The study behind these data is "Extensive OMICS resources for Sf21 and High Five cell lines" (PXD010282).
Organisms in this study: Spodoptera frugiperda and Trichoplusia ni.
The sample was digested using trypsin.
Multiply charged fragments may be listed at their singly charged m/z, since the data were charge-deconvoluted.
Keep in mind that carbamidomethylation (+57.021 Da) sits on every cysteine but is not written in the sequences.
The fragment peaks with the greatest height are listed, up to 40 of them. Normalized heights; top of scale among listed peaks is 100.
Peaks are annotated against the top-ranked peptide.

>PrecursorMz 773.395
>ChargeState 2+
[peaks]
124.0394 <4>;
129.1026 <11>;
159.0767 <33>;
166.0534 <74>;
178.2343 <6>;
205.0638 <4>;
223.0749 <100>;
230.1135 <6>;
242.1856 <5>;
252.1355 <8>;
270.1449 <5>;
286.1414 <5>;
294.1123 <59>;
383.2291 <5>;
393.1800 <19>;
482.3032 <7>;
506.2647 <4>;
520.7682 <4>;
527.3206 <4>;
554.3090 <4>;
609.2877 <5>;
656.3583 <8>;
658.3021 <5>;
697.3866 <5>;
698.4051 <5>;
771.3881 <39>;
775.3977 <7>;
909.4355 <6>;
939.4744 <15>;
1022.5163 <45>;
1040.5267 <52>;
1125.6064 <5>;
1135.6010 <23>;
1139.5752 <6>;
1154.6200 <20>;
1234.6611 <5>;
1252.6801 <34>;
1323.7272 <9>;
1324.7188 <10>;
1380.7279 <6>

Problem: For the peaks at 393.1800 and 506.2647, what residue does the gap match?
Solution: The gap amounts to 113.0847; the matching residue is leucine or isoleucine (L/I) at residue mass 113.0841.

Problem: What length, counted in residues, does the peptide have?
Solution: The peptide has 15 residues.

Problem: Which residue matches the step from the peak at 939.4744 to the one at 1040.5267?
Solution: The difference is 101.0523, which corresponds to threonine (T), residue mass 101.0477.

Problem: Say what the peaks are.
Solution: 166.0534 = y1; 223.0749 = y2; 294.1123 = y3; 393.1800 = y4; 506.2647 = y5; 775.3977 = y8; 242.1856 = b2; 527.3206 = b5; 656.3583 = b6; 771.3881 = b7; 939.4744 = b9; 1040.5267 = b10; 520.7682 = b10^2; 1252.6801 = b12; 1323.7272 = b13; 1380.7279 = b14; 159.0767 = y2-CH4SO; 205.0638 = y2-H2O; 230.1135 = y3-CH4SO; 1022.5163 = b10-H2O; 1135.6010 = b11-H2O; 1234.6611 = b12-H2O; 252.1355 = int PAT-H2O; 270.1449 = int PAT; 286.1414 = int EGV; 383.2291 = int PATI

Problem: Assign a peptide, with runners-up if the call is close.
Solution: IKEGVEDPATIVAGM(+15.99) (very high)